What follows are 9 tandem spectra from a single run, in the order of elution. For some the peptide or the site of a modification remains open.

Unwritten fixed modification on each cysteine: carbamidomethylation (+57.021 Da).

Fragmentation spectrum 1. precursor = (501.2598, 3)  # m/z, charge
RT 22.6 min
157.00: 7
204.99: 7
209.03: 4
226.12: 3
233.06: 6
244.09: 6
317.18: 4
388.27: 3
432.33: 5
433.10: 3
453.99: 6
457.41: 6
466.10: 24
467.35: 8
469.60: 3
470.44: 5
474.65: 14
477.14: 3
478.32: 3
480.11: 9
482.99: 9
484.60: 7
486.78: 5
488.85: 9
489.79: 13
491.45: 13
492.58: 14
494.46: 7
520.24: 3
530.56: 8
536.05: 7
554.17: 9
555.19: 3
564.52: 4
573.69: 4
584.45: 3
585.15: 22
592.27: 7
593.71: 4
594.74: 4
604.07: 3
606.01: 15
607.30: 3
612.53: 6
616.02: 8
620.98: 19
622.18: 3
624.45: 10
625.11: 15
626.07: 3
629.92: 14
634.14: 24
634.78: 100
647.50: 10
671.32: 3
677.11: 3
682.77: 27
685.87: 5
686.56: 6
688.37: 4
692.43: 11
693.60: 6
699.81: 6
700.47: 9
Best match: HASEEQKATYLPK (very strong, 99%)
Elemental formula: C66H104N18O22
Species: Mus musculus
Labelled peaks: y2 = 244.09; y4 = 520.24; y6 = 692.43; y8^2+ = 474.65; y11^2+ = 647.50; y12^2+ = 682.77; b2 = 209.03; b5 = 554.17; b11^2+ = 629.92; b11-18^2+ = 620.98; b5 isotope = 555.19; y6 isotope = 693.60

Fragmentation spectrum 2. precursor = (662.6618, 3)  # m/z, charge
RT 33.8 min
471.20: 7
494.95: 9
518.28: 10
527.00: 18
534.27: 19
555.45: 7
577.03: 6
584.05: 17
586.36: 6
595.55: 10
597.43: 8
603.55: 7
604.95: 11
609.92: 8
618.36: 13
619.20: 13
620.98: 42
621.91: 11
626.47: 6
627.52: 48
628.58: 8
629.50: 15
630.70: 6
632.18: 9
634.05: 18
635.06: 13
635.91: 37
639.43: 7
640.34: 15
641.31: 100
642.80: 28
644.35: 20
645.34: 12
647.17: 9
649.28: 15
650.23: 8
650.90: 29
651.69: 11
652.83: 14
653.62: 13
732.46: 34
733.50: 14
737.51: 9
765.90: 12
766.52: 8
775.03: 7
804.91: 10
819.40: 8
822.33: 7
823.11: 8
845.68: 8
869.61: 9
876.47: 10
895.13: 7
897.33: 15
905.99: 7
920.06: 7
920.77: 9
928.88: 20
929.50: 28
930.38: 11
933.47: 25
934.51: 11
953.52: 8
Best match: unidentified

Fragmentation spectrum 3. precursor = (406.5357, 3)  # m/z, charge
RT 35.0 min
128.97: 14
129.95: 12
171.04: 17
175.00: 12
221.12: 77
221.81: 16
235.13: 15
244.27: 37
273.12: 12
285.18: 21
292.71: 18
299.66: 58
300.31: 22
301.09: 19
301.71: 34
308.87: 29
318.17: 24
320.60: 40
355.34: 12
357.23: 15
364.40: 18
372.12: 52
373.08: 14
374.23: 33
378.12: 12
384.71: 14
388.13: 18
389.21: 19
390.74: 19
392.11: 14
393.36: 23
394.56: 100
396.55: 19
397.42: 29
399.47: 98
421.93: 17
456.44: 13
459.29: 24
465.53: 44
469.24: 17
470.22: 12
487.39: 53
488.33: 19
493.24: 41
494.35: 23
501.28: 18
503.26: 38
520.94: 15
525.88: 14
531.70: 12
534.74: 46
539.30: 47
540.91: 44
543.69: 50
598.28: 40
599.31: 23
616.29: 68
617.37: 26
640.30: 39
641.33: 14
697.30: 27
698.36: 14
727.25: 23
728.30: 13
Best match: MENQVLQEAR (weak, 55%)
Labelled peaks: y1 = 175.00; y5 = 616.29; y5^2+ = 308.87; y9^2+ = 543.69; b5^2+ = 301.71; y3-18 or b3-18 = 357.23; y4 or b4 = 503.26; y5 isotope = 617.37

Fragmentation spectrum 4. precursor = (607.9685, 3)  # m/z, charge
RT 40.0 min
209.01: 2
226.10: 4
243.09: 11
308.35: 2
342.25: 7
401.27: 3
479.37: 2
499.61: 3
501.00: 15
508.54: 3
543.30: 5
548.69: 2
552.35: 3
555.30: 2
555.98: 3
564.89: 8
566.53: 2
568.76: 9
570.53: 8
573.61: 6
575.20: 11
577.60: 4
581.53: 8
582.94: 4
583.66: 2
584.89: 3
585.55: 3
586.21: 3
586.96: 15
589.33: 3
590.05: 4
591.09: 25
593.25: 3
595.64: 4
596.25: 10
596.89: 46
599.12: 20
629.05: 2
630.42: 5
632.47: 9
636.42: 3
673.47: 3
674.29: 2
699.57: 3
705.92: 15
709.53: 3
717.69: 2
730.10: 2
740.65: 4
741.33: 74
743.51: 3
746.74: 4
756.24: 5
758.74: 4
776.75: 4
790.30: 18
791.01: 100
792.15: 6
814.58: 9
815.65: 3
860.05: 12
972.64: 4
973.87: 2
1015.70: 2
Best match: no peptide assigned

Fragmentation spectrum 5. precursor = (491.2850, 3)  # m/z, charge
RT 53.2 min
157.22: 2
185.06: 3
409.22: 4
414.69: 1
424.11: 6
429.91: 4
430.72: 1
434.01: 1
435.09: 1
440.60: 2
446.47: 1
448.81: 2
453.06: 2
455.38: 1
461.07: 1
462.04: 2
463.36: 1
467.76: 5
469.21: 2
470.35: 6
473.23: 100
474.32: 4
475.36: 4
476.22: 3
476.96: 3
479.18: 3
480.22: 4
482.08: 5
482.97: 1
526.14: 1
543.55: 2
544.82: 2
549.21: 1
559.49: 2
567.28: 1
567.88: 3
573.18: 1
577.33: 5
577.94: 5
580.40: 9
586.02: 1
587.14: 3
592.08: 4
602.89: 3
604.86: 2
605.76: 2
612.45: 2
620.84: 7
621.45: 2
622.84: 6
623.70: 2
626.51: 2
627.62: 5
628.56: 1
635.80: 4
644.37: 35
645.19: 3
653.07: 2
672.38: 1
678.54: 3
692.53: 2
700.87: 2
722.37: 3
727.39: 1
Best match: unassigned

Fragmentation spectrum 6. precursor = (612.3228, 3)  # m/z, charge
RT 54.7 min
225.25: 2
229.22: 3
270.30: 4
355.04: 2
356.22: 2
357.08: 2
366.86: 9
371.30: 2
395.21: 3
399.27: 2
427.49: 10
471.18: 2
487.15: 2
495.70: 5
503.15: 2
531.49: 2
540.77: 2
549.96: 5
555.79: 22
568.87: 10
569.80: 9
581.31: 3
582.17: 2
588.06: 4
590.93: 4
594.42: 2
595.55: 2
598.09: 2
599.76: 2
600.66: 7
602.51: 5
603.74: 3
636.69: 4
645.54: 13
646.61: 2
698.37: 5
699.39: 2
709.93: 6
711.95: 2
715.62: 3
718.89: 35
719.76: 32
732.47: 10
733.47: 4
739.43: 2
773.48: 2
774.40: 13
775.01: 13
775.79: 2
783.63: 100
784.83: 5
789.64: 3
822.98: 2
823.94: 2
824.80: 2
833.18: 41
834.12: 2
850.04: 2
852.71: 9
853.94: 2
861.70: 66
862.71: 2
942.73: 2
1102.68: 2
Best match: LGVEFDEITADDRKVK (strong, 90%)
Elemental formula: C80H131N21O28
Species: Mus musculus
Labelled peaks: y10^2+ = 588.06; y12^2+ = 718.89; y13^2+ = 783.63; y14^2+ = 833.18; y14^3+ = 555.79; y15^2+ = 861.70; b3 = 270.30; b4 = 399.27; y2-17 = 229.22; y12-18^2+ = 709.93; y13-18^2+ = 774.40; y14-18^2+ = 823.94; y15-18^2+ = 852.71; y15-18^3+ = 568.87; y5 or y11^2+ = 645.54

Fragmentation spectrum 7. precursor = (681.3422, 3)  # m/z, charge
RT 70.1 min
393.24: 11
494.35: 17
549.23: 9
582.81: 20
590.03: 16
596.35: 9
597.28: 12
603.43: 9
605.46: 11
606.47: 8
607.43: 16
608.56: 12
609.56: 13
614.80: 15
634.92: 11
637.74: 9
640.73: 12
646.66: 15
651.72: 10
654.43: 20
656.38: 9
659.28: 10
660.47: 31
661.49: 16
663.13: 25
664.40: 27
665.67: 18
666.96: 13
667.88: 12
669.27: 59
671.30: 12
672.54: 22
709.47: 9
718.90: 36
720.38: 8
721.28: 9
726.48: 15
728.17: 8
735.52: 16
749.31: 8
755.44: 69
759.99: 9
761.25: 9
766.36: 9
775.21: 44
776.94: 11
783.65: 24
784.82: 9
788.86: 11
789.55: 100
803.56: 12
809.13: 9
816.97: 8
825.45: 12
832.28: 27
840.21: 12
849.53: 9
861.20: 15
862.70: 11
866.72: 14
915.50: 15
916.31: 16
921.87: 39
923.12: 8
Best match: AEYLCQIGDKEGALTAFR (moderate, 80%)
Labelled peaks: y3 = 393.24; y4 = 494.35; y5 = 607.43; y7 = 735.52; y14^2+ = 783.65; y15^2+ = 840.21; y16^2+ = 921.87; b10^2+ = 590.03; b11^2+ = 654.43; b14^2+ = 775.21; b15^2+ = 825.45; b16^2+ = 861.20

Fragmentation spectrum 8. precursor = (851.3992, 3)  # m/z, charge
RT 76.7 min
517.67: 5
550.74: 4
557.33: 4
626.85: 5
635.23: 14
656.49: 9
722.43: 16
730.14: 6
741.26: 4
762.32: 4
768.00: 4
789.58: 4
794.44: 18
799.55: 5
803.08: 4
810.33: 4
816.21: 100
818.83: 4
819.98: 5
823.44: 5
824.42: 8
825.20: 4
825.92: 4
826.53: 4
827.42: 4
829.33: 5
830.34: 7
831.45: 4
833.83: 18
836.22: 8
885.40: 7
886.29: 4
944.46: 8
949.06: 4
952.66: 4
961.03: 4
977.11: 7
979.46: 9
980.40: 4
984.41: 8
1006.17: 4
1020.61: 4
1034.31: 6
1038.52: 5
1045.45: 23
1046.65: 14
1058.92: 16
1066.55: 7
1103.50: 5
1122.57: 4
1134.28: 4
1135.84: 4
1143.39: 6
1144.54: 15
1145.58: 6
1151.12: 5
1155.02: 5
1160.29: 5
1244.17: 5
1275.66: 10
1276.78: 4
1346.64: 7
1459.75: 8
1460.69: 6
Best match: unknown

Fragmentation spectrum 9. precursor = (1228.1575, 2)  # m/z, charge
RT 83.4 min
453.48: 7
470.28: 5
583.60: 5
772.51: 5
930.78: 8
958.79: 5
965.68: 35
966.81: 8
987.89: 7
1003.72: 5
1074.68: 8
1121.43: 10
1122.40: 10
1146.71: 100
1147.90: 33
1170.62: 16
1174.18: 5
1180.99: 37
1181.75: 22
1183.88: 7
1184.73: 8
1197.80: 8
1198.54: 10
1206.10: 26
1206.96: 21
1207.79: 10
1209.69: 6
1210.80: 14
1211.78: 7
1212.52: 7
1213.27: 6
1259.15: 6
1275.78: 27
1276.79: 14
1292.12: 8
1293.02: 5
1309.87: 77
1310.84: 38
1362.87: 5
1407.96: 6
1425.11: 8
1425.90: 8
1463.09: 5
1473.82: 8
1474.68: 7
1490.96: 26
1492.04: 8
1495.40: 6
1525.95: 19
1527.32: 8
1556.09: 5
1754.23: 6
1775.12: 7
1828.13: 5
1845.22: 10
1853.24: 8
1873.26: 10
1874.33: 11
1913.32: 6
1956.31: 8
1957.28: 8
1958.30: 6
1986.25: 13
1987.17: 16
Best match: VNLGVGAYRTDESQPWVLPVVR (very strong, 99%)
Elemental formula: C111H175N31O32
Species: Mus musculus
Labelled peaks: y4 = 470.28; y8 = 965.68; y10 = 1180.99; y11 = 1309.87; y12 = 1425.11; y13 = 1525.95; y15 = 1845.22; y16^2+ = 958.79; b9 = 930.78; b11 = 1146.71; b12 = 1275.78; b13 = 1362.87; b14 = 1490.96; b17 = 1873.26; b18 = 1986.25; y4-17 = 453.48; y11-18 = 1292.12; y12-17 = 1407.96; y15-17 = 1828.13; y17-17 = 1956.31; b14-17 = 1473.82; a10 = 1003.72; a14 = 1463.09; y8 isotope = 966.81; b11 isotope = 1147.90; b12 isotope = 1276.79; y11 isotope = 1310.84; b14-17 isotope = 1474.68; b14 isotope = 1492.04; b17 isotope = 1874.33; y17-17 isotope = 1957.28; b18 isotope = 1987.17

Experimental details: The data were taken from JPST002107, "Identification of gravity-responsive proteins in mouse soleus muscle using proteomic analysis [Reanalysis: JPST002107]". Organism(s): Mus musculus. Digestion of the proteins employed trypsin. Acquired on LTQ Orbitrap Elite with CID. The fragment scans are low resolution (about ±0.5 m/z).